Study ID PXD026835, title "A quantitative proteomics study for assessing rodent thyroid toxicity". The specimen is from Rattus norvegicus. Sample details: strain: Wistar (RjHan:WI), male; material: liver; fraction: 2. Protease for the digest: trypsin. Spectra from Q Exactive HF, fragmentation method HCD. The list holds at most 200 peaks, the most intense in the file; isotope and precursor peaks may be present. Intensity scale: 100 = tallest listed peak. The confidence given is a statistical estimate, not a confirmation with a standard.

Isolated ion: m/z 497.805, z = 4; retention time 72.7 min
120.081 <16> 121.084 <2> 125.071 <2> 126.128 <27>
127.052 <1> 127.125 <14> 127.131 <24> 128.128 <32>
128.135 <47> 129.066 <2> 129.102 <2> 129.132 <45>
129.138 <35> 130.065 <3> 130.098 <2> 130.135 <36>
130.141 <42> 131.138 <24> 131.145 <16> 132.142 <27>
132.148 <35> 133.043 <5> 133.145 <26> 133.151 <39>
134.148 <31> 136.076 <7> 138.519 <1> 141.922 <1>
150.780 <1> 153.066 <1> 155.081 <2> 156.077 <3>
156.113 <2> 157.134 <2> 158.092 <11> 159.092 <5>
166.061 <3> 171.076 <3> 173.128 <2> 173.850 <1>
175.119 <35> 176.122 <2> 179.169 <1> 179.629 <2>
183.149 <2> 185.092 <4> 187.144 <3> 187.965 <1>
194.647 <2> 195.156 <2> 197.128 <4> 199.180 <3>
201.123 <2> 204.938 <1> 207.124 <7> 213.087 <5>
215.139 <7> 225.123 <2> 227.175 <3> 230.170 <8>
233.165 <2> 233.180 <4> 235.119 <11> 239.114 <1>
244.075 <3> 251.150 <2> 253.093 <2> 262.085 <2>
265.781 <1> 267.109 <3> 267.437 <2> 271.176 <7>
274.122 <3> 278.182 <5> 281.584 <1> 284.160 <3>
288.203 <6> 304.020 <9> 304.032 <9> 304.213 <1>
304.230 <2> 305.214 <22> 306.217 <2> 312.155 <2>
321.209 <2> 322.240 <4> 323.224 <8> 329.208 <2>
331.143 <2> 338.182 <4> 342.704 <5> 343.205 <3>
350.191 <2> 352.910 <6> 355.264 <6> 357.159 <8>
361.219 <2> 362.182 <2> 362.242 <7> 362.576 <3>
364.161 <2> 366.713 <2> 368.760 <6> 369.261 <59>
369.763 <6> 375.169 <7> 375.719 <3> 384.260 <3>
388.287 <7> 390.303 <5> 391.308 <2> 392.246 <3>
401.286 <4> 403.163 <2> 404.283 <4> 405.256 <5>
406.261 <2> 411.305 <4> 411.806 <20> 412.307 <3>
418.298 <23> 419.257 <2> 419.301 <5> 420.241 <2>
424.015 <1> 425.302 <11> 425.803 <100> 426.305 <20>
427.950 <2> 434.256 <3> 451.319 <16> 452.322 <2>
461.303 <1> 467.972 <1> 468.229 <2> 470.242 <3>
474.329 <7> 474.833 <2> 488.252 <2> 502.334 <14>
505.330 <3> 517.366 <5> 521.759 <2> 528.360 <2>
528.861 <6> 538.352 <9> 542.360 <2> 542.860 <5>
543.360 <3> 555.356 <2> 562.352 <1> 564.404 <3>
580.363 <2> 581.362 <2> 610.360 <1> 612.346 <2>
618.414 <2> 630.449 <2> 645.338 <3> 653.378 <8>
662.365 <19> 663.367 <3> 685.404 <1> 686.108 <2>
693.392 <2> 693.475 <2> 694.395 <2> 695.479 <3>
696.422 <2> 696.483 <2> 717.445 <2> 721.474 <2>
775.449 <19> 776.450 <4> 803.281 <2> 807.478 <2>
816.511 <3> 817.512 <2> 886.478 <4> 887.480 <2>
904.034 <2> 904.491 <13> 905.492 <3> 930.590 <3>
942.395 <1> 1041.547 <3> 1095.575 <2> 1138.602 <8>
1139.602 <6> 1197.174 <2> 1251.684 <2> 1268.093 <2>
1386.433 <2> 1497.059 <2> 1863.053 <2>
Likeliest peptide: [TMTpro]-K[TMTpro]LPHELC[Carbamidomethyl]TLIR
Conf.: 0.99
PTMs: a TMTpro tag on the N-terminus, a TMTpro tag on K1 and carbamidomethylation on C7
Elemental formula: C77[13C]14H156N20[15N]4O22S
Share of listed intensity explained: 70%
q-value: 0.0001
Protein's organism: Rattus norvegicus
Precursor neutral mass: 1987.191 Da
Labelled peaks: reporter (126.128), reporter (127.125), reporter (127.131), reporter (128.128), reporter (128.135), reporter (129.132), reporter (129.138), reporter (130.135), reporter (130.141), reporter (131.138), reporter (131.145), reporter (132.142), reporter (132.148), immonium C(cam) (133.043), reporter (133.145), reporter (133.151), reporter (134.148), y1-NH3 (158.092), y1 (175.119), y1 M+1 (176.122), internal TL-CO (187.144), internal TL-H2O (197.128), internal LI-CO (199.180), internal PH-CO (207.124), internal TL (215.139), internal LI (227.175), internal PH (235.119), internal HE-CO (239.114), internal C[Carbamidomethyl]T-H2O (244.075), internal C[Carbamidomethyl]T (262.085), internal HE (267.109), y2-NH3 (271.176), internal LC[Carbamidomethyl] (274.122), y2 (288.203), whole tag (305.214), whole tag M+1 (306.217), internal LC[Carbamidomethyl]T-H2O (357.159), b4+++ (362.242), b4+++ M+1 (362.576), internal PHE (364.161), b1++ (369.261), b1++ M+1 (369.763), internal LC[Carbamidomethyl]T (375.169), y3-NH3 (384.260), y3 (401.286), internal ELC[Carbamidomethyl] (403.163), b5+++ (405.256), b2++ (425.803), b2++ M+1 (426.305), b3++ (474.329), b3++ M+1 (474.833), internal LC[Carbamidomethyl]TL (488.252), y4 (502.334), b4++ (542.860), b4++ M+1 (543.360), y5-NH3 (645.338), y5 (662.365), y5 M+1 (663.367), y6 (775.449), y6 M+1 (776.450), y7-H2O (886.478), y7-H2O M+1 (887.480), y7 (904.491), y7 M+1 (905.492), y8 (1041.547), y9 (1138.602), y9 M+1 (1139.602), y10 (1251.684)